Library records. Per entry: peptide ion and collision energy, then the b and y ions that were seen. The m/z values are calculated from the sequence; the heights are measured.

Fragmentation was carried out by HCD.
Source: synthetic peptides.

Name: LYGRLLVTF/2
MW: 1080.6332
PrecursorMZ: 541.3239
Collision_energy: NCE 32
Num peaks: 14
166.086 68 y(1)
267.134 70 y(2)
277.155 5 b(2)
302.184 2 b(5) 2+
358.726 4 b(6) 2+
366.202 1 y(3)
458.784 3 b(8) 2+
490.277 9 b(4)
603.361 12 b(5)
716.445 49 b(6)
805.493 57 y(7)
815.514 100 b(7)
916.561 27 b(8)
968.556 30 y(8)

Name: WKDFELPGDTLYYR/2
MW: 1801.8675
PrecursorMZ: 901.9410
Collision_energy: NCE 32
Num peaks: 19
175.119 6 y(1)
315.182 8 b(2)
338.182 2 y(2)
430.208 10 b(3)
501.246 3 y(3)
549.285 2 y(9) 2+
577.277 3 b(4)
614.330 2 y(4)
706.320 4 b(5)
715.377 20 y(5)
808.901 6 y(13) 2+
819.404 9 b(6)
830.404 1 y(6)
887.426 6 y(7)
984.479 100 y(8)
1097.563 23 y(9)
1226.605 12 y(10)
1373.674 13 y(11)
1488.701 20 y(12)

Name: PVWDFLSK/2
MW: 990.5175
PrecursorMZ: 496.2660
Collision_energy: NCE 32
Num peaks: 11
147.113 13 y(1)
197.128 44 b(2)
234.145 33 y(2)
347.229 15 y(3)
494.297 28 y(4)
498.235 10 b(4)
609.324 20 y(5)
645.303 6 b(5)
758.387 2 b(6)
795.404 100 y(6)
894.472 33 y(7)

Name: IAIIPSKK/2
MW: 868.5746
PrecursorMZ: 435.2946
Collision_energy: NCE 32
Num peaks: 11
147.113 2 y(1)
185.128 35 b(2)
230.150 2 y(4) 2+
275.208 7 y(2)
298.213 14 b(3)
362.240 6 y(3)
378.753 2 y(7) 2+
459.293 100 y(4)
572.377 24 y(5)
685.461 26 y(6)
756.498 29 y(7)